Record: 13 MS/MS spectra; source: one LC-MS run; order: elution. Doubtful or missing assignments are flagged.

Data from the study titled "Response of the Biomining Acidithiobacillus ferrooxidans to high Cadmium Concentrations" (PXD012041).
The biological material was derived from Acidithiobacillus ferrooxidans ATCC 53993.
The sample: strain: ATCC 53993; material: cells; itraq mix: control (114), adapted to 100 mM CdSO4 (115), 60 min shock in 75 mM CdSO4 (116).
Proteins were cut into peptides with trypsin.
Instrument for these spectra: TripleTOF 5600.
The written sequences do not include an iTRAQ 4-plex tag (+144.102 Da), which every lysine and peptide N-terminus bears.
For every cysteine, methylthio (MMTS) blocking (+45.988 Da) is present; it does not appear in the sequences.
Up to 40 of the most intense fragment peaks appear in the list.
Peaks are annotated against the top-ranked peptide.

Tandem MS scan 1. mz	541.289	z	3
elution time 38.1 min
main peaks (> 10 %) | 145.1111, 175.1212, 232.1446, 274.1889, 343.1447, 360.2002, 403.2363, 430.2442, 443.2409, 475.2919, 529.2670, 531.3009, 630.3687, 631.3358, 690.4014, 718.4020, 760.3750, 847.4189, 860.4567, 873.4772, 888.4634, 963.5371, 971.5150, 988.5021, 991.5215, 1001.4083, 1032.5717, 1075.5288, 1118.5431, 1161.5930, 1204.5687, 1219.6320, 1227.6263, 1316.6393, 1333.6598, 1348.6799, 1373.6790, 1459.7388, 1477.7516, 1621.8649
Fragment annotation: [(175.1212, "y1"), (274.1889, "y2"), (403.2363, "y3"), (631.3358, "y5"), (760.3750, "y6"), (1032.5717, "y7"), (232.1446, "b1"), (360.2002, "b2"), (991.5215, "b6"), (1219.6320, "b8"), (1348.6799, "b9"), (1373.6790, "y10-NH3"), (443.2409, "b3-H2O"), (963.5371, "a6"), (1621.8649, "precursor")]
Possible sequences: {"SQTEKELDEVR": "99%"}
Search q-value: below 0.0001

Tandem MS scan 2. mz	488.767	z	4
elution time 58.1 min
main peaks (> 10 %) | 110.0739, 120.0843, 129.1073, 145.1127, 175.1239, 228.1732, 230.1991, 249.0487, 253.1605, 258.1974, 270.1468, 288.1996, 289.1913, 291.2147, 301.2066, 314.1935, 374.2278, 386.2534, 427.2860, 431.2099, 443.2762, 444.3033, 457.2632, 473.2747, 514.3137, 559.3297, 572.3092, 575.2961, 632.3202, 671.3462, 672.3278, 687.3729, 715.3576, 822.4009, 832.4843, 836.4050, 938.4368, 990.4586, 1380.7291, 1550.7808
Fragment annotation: [(444.3033, "y3"), (559.3297, "y4"), (1380.7291, "y10"), (258.1974, "b1"), (386.2534, "b2"), (572.3092, "b4"), (473.2747, "b6++"), (314.1935, "y2-NH3"), (427.2860, "y3-NH3"), (990.4586, "y8-NH3"), (230.1991, "a1")]
Possible sequences: {"IQADTKFEGDDLRR": "90%"}
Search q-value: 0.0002

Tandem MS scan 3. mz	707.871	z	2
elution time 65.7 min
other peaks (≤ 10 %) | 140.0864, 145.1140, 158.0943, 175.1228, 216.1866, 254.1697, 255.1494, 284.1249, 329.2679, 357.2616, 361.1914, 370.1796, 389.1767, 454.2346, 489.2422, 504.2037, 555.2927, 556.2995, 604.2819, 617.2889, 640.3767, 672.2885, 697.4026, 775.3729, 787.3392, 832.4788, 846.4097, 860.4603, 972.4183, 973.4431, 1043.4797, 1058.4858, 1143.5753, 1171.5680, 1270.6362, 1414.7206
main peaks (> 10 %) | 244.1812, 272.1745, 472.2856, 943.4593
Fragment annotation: [(272.1745, "y2"), (555.2927, "y5"), (775.3729, "y7"), (846.4097, "y8"), (943.4593, "y9"), (1058.4858, "y10"), (1171.5680, "y11"), (244.1812, "b1"), (357.2616, "b2"), (472.2856, "b3"), (640.3767, "b5"), (697.4026, "b6"), (860.4603, "b7"), (1143.5753, "b10"), (158.0943, "y1-NH3"), (255.1494, "y2-NH3"), (216.1866, "a1"), (329.2679, "a2"), (284.1249, "internal DPA")]
Possible sequences: {"VIDPAGYPADPR": "99%"}
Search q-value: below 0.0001

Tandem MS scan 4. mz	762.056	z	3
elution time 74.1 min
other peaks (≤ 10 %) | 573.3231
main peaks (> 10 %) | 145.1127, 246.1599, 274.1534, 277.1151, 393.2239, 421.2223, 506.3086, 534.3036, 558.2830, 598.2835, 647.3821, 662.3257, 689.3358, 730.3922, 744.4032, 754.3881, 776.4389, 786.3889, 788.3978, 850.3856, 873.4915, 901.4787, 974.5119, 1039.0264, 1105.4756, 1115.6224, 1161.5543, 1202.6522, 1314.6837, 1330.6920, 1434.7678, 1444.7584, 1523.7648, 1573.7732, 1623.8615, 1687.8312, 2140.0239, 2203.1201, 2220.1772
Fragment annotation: [(850.3856, "y7"), (274.1534, "b1"), (421.2223, "b2"), (534.3036, "b3"), (647.3821, "b4"), (776.4389, "b5"), (1434.7678, "b10"), (786.3889, "y7-CH4SO"), (1330.6920, "y11-CH4SO"), (689.3358, "y11-NH3++"), (246.1599, "a1"), (393.2239, "a2"), (506.3086, "a3")]
Possible sequences: {"EFILENQSGKPTMQAM(+15.99)R": "50%", "EFILENQSGKPTM(+15.99)QAMR": "35%"}
The site of the modification is ambiguous.

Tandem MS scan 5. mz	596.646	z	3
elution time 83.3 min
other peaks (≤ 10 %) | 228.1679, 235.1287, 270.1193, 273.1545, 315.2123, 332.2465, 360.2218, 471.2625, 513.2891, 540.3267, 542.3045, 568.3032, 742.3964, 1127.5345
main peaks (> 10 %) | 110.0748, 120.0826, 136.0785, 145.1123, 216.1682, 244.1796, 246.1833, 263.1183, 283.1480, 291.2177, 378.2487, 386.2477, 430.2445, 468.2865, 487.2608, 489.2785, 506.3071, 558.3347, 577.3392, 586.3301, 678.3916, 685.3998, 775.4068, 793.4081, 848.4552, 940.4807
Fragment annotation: [(291.2177, "y1"), (378.2487, "y2"), (506.3071, "y3"), (577.3392, "y4"), (678.3916, "y5"), (793.4081, "y6"), (940.4807, "y7"), (244.1796, "b1"), (315.2123, "b2"), (430.2445, "b3"), (487.2608, "b4"), (586.3301, "b5"), (685.3998, "b6"), (848.4552, "b7"), (489.2785, "y3-NH3"), (775.4068, "y6-H2O"), (558.3347, "a5"), (120.0826, "imm F"), (136.0785, "imm Y")]
Possible sequences: {"VADGVVYFDTAQSK": "99%"}
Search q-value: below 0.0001

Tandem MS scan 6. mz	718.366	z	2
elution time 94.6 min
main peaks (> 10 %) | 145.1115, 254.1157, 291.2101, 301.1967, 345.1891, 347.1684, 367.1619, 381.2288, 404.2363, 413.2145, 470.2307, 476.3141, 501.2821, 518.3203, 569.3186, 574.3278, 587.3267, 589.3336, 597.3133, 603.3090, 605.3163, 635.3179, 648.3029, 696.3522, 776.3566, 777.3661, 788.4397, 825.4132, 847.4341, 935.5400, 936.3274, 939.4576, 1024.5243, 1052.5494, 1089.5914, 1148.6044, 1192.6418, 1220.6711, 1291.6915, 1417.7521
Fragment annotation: [(788.4397, "y7"), (935.5400, "y8"), (1089.5914, "y10"), (347.1684, "b2"), (648.3029, "b5"), (776.3566, "b6")]
Possible sequences: {"SDGPFQALTLSR": "90%"}
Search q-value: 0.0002

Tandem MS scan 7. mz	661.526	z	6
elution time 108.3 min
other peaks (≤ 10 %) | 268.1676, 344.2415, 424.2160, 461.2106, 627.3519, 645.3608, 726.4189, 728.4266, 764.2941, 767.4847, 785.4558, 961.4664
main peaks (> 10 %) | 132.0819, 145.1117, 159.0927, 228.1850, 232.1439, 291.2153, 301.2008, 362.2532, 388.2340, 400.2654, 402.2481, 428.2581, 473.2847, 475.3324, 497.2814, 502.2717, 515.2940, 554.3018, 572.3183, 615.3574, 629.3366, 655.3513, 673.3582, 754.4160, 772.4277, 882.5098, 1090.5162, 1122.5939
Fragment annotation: [(291.2153, "y1"), (362.2532, "y2"), (475.3324, "y3"), (1122.5939, "y9"), (232.1439, "b1"), (428.2581, "b3"), (515.2940, "b4"), (572.3183, "b5"), (673.3582, "b6"), (772.4277, "b7"), (344.2415, "y2-H2O"), (497.2814, "b4-H2O"), (554.3018, "b5-H2O"), (655.3513, "b6-H2O"), (754.4160, "b7-H2O"), (301.2008, "a2"), (400.2654, "a3"), (402.2481, "internal KE"), (473.2847, "internal AKE"), (502.2717, "internal NKD"), (615.3574, "internal INKD"), (767.4847, "internal PGLINK"), (159.0927, "imm W")]
Possible sequences: {"SPVSGTVVSSNDDVAKEPGLINKDPYGSGWIAK": "90%"}
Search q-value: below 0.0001

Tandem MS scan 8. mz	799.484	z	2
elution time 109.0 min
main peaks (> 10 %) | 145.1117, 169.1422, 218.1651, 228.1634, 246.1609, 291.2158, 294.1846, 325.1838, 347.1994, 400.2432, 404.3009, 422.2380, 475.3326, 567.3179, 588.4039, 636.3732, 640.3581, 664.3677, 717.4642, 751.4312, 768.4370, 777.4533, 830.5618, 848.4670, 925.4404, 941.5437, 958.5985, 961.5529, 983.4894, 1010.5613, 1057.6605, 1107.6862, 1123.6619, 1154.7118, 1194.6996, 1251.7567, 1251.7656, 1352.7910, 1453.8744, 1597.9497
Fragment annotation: [(291.2158, "y1"), (404.3009, "y2"), (475.3326, "y3"), (717.4642, "y5"), (830.5618, "y6"), (958.5985, "y7"), (1057.6605, "y8"), (1154.7118, "y9"), (1251.7656, "y10"), (246.1609, "b1"), (347.1994, "b2"), (768.4370, "b6"), (1010.5613, "b8"), (1123.6619, "b9"), (1194.6996, "b10"), (218.1651, "a1"), (422.2380, "internal PPVQ"), (567.3179, "internal PVQLE"), (664.3677, "internal PPVQLE")]
Possible sequences: {"TTPPVQLEIALK": "99%"}
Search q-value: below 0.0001

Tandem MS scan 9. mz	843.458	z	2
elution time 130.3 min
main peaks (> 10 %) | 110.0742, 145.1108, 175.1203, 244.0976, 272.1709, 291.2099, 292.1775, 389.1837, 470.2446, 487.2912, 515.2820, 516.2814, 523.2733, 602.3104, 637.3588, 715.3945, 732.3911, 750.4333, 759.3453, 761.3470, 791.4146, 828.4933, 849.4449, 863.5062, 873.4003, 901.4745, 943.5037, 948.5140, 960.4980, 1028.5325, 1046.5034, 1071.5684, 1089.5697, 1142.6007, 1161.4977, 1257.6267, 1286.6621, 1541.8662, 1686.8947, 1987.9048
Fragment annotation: [(175.1203, "y1"), (272.1709, "y2"), (292.1775, "b1"), (145.1108, "cleaved tag")]
Possible sequences: {"FVASLEGLGAIPDPR": "60%", "FHSQVLRNQSVAR": "10%"}
Different peptides fit this precursor.

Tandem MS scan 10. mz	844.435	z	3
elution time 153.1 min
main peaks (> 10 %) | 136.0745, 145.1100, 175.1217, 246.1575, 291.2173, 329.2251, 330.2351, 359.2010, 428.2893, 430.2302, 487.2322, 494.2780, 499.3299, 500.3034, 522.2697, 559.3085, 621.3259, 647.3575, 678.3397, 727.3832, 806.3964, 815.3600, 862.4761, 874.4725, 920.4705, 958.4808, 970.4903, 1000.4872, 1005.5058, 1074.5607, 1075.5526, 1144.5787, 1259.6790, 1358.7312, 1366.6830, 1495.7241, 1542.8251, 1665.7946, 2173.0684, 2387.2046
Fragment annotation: [(175.1217, "y1"), (246.1575, "y2"), (1144.5787, "y10"), (806.3964, "y14++"), (1005.5058, "y18++"), (2173.0684, "y19"), (359.2010, "b2"), (522.2697, "b3"), (621.3259, "b4"), (678.3397, "b5"), (920.4705, "b7"), (1495.7241, "y13-NH3"), (494.2780, "a3"), (136.0745, "imm Y")]
Possible sequences: {"VDYVGLEVPDRFVFGYGLDAR": "90%"}
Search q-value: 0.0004

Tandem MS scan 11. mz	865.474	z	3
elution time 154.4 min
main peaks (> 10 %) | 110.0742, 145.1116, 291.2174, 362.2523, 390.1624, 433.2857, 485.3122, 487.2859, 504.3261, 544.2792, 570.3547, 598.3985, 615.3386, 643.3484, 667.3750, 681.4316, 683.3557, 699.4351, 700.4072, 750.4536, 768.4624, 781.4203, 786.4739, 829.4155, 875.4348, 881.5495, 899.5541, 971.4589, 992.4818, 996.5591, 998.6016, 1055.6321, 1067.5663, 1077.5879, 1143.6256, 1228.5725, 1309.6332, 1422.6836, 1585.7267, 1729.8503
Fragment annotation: [(291.2174, "y1"), (362.2523, "y2"), (433.2857, "y3"), (504.3261, "y4"), (667.3750, "y5"), (781.4203, "y6"), (1067.5663, "y9"), (1309.6332, "y12"), (485.3122, "b3"), (598.3985, "b4"), (699.4351, "b5"), (786.4739, "b6"), (899.5541, "b7"), (1055.6321, "b9"), (487.2859, "y4-NH3"), (1422.6836, "y13-H2O"), (681.4316, "b5-H2O"), (768.4624, "b6-H2O"), (881.5495, "b7-H2O")]
Possible sequences: {"IINITSIVGVMGNAGQTNYAAAK": "90%"}
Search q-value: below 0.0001

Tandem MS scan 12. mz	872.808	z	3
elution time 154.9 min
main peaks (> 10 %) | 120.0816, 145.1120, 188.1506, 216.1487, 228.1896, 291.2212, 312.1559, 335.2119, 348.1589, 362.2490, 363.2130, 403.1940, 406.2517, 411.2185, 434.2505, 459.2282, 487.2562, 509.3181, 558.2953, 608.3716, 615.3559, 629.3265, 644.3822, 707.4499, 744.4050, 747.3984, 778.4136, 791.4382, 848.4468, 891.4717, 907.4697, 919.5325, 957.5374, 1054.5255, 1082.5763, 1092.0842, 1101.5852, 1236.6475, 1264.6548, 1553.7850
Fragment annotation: [(362.2490, "y2"), (509.3181, "y3"), (707.4499, "y5"), (919.5325, "y7"), (1082.5763, "y8"), (1092.0842, "y17++"), (216.1487, "b1"), (363.2130, "b2"), (434.2505, "b3"), (644.3822, "b5"), (791.4382, "b6"), (188.1506, "a1"), (335.2119, "a2"), (406.2517, "a3"), (312.1559, "internal PDV"), (411.2185, "internal PDVV"), (487.2562, "internal PIFE"), (629.3265, "internal PIFEAA"), (120.0816, "imm F")]
Possible sequences: {"AFAPIFEAAAEKYPDVVFAK": "90%"}
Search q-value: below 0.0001

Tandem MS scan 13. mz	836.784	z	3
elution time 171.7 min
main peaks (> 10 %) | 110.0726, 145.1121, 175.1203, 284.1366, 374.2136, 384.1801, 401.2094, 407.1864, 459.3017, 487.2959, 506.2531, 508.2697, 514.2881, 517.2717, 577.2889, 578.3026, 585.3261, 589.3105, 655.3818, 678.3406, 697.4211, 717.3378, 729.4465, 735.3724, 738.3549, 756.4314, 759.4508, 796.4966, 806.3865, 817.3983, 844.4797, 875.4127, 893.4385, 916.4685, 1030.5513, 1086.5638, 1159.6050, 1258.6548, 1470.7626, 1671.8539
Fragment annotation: [(175.1203, "y1"), (729.4465, "y7"), (844.4797, "y8"), (1030.5513, "y10"), (1159.6050, "y11"), (1258.6548, "y12"), (1470.7626, "y14"), (374.2136, "b3"), (487.2959, "b4"), (697.4211, "b6"), (796.4966, "b7"), (678.3406, "y13-H2O++"), (459.3017, "a4")]
Possible sequences: {"ATGLPLVIEPDVEADDVIGTLAR": "90%"}
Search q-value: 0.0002